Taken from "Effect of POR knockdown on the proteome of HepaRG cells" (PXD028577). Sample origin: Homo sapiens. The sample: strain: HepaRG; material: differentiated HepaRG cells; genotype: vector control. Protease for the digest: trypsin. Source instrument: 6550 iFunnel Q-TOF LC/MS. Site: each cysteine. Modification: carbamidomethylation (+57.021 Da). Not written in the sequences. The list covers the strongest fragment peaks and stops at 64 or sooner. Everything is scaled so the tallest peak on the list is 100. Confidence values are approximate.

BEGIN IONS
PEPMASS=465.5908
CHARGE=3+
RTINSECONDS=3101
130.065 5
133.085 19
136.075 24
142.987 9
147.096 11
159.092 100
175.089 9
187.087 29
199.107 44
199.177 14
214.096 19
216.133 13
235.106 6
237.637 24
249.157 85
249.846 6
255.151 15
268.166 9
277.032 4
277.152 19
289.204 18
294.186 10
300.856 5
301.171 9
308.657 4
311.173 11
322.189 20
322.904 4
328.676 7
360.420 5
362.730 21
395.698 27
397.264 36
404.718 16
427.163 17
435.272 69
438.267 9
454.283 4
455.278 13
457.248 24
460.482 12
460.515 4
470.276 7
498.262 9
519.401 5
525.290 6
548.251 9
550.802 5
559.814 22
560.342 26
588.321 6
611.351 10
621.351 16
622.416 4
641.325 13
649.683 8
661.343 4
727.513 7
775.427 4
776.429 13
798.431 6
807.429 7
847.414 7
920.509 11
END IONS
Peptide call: IYPTIWWLFR
Probability: 99%
PTMs: none
Elemental formula: C73H99N15O13
Error: -2.9 ppm
Matched intensity: 48%
Bonds covered: 6 of 9
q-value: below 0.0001
Protein: Glucose-6-phosphate 1-dehydrogenase (G6PD, P11413)
Protein's organism: Homo sapiens
Measured neutral mass: 1393.751 Da
Residues the ladder does not order: I1-Y2, P3-T4, F9-R10
Peak annotations:
y2 322.19
y3 435.27
y4 621.35
y4^2+ 311.17
y5 807.43
y6 920.51
y8^2+ 559.81
b2 277.15
y5-NH3^2+ 395.70
y8-H2O^2+ 550.80
b4-H2O 457.25
a2 249.16
internal PT 199.11
imm. Y 136.08
imm. W 159.09